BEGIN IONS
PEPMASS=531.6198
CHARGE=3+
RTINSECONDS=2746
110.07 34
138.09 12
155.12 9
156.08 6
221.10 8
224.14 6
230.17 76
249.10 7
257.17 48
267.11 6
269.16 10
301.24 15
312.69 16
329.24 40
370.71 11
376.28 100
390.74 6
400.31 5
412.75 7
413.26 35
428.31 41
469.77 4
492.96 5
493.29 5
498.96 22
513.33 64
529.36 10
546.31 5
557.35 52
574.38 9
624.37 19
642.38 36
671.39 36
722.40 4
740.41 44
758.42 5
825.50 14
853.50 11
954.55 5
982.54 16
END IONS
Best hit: [TMT6plex]-VVENS[Phospho]IEHK[TMT6plex]
Conf.: 99%
Alternatives: none
Mods: a TMT 6/10/11-plex tag on the N-terminus, phosphorylation on S5 and a TMT 6/10/11-plex tag on K9
Chemical formula: C61[13C]8H116N15[15N]2O23P
Theoretical neutral mass: 1591.8377 Da
Precursor mass error: -0.1 ppm
Source protein: Merozoite surface protein 1 (MSP1, Q8I0U8)
Protein positions: 778-786
Taxon: Plasmodium falciparum
Residues whose order the peaks leave open: S5-I6
Peak assignments:
- y1, 376.28
- y2, 513.33
- y2²⁺, 257.17
- y3, 642.38
- b1, 329.24
- b2, 428.31
- b3, 557.35
- b4, 671.39
- y3-H2O, 624.37
- y3-H2O²⁺, 312.69
- y5-H3PO4²⁺, 412.75
- y6-H3PO4²⁺, 469.77
- b5-H3PO4, 740.41
- b6-H3PO4, 853.50
- b7-H3PO4, 982.54
- a1, 301.24
- a2, 400.31
- a3, 529.36
- p-H3PO4³⁺, 498.96
- internal-EH-H2O, 249.10
- internal-EH, 267.11
- imm(H), 110.07
- cleaved tag, 230.17

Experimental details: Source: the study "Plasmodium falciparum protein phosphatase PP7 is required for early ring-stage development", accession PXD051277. In terms of species, the sample is from Plasmodium falciparum 3D7. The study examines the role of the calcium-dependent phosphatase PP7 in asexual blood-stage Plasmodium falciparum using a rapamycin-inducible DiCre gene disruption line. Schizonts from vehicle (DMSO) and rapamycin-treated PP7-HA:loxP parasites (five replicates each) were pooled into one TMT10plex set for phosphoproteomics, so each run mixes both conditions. The sample: strain: 3D7 DiCre PP7-HA:loxP; material: schizonts (saponin-lysed parasite pellet); medium: RPMI 1640 with Albumax II in human erythrocytes; extract: SMOAC phosphopeptide enrichment, basic reversed-phase fractionation; tmt channels: vehicle (DMSO) vs rapamycin-induced PP7 disruption, 5 each; fraction: fraction 4. The peptides come from proteins digested with trypsin. The measurements used Orbitrap Eclipse as the mass spectrometer and HCD for fragmentation.